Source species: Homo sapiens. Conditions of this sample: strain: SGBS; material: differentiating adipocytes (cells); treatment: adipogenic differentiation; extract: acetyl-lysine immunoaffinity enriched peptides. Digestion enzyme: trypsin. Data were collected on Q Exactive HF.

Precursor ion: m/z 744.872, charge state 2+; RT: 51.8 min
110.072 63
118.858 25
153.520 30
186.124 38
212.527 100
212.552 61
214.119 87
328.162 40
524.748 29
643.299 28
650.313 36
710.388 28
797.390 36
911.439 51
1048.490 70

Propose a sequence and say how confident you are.
  NVNIHNFTTSWR - 0.99

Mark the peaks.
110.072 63 H immonium
118.858 25 n/a
153.520 30 n/a
186.124 38 a(2)
212.527 100 n/a
212.552 61 n/a
214.119 87 b(2)
328.162 40 b(3)
524.748 29 y(8)²⁺
643.299 28 n/a
650.313 36 y(5)
710.388 28 n/a
797.390 36 y(6)
911.439 51 y(7)
1048.490 70 y(8)

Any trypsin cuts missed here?
None present.